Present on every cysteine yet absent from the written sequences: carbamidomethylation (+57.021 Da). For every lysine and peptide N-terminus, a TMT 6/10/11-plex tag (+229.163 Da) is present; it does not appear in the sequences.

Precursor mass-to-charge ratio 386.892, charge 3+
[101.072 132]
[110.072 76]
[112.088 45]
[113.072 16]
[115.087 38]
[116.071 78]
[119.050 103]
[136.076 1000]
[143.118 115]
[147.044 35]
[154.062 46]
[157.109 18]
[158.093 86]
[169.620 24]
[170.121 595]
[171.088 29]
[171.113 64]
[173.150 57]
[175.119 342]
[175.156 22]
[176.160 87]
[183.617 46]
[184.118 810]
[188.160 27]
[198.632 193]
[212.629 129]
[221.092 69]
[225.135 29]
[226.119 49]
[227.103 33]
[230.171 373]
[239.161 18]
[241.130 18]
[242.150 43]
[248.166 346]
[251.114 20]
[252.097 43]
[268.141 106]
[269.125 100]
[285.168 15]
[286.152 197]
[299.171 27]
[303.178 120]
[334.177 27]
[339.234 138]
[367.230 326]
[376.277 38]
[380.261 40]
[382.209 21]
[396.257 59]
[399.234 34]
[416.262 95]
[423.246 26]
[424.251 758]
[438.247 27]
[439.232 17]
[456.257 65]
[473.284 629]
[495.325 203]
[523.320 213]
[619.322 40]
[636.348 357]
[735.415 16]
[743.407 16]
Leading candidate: HGVYGLQR 0.99
Modified residues: only the fixed ones | Molecular formula: C49[13C]4H84N15[15N]O13 | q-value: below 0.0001 | Observed mass: 1157.654 Da
Fragment matches:
[101.072 132] immonium Q
[110.072 76] immonium H
[112.088 45] immonium R-17
[113.072 16] none
[115.087 38] none
[116.071 78] none
[119.050 103] none
[136.076 1000] immonium Y
[143.118 115] int(GL-28)
[147.044 35] none
[154.062 46] none
[157.109 18] y1-18
[158.093 86] y1-17
[169.620 24] none
[170.121 595] none
[171.088 29] none
[171.113 64] int(GL)
[173.150 57] none
[175.119 342] y1
[175.156 22] none
[176.160 87] none
[183.617 46] none
[184.118 810] b1^2+
[188.160 27] none
[198.632 193] none
[212.629 129] b2^2+
[221.092 69] int(YG)
[225.135 29] none
[226.119 49] none
[227.103 33] none
[230.171 373] whole tag
[239.161 18] none
[241.130 18] none
[242.150 43] int(LQ)
[248.166 346] none
[251.114 20] none
[252.097 43] none
[268.141 106] none
[269.125 100] none
[285.168 15] y2-18
[286.152 197] y2-17
[299.171 27] int(GLQ)
[303.178 120] y2
[334.177 27] int(YGL)
[339.234 138] a1
[367.230 326] b1
[376.277 38] none
[380.261 40] none
[382.209 21] none
[396.257 59] a2
[399.234 34] y3-17
[416.262 95] y3
[423.246 26] none
[424.251 758] b2
[438.247 27] none
[439.232 17] none
[456.257 65] y4-17
[473.284 629] y4
[495.325 203] a3
[523.320 213] b3
[619.322 40] y5-17
[636.348 357] y5
[735.415 16] y6
[743.407 16] b5

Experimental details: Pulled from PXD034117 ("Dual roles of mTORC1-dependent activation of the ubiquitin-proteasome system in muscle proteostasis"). The origin of the sample is Mus musculus. Recorded for this sample: material: skeletal muscle. The digesting enzyme was trypsin. Run on Q Exactive HF.